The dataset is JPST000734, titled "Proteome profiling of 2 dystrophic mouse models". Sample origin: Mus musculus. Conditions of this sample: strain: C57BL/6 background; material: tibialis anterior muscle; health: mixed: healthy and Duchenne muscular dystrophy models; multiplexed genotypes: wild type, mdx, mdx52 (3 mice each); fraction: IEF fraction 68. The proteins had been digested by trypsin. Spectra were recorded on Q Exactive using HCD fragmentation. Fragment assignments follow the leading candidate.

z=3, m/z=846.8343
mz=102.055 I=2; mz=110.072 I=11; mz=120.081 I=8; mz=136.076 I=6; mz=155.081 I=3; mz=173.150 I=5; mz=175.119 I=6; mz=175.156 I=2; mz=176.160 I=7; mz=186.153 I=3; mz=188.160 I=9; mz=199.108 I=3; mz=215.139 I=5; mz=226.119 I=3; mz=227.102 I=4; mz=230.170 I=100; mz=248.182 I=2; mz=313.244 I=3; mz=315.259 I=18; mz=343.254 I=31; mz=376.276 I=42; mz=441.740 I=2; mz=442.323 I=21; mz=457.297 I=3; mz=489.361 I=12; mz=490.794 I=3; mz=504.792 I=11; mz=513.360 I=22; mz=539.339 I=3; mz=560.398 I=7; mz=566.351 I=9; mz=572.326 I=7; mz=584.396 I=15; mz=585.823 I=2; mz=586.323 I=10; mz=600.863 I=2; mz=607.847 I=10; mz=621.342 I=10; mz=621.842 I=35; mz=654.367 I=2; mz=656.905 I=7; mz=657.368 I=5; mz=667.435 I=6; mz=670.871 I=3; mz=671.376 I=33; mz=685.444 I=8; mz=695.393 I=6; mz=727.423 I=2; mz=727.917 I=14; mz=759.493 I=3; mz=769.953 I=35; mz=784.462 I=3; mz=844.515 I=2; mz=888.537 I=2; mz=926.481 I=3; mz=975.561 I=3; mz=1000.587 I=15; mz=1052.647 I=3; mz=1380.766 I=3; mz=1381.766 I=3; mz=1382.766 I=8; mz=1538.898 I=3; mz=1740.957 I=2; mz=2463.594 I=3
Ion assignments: y1 at 376.276, y2 at 566.351, y3 at 695.393, y4 at 1052.647, y6 2+ at 656.905, y8 at 1538.898, y8 2+ at 769.953, y10 at 1740.957, b1 at 343.254, b2 at 442.323, b3 at 513.360, b4 at 584.396, b5 at 685.444, b8 at 1000.587, b5-H2O at 667.435, a1 at 315.259, int. PELFK[TMT6plex] at 844.515, Imm-E at 102.055, Imm-F at 120.081, whole tag at 230.170
Rank 1: [TMT6plex]-IVAATLSDPELFK[TMT6plex]EW[Trp->Kynurenin]K[TMT6plex], 90%
PTMs: a TMT 6/10/11-plex tag on the N-terminus, a TMT 6/10/11-plex tag on K13, oxidation to kynurenine on W15 and a TMT 6/10/11-plex tag on K16 | Elemental formula: C110[13C]12H195N22[15N]3O32 | Theoretical neutral mass: 2537.4714 Da | From protein: Aspartate aminotransferase, cytoplasmic (Got1, P05201) | Species: Mus musculus | Neutral mass: 2537.481 Da | Order taken from the database: S7-D8, P9-E10, L11-F12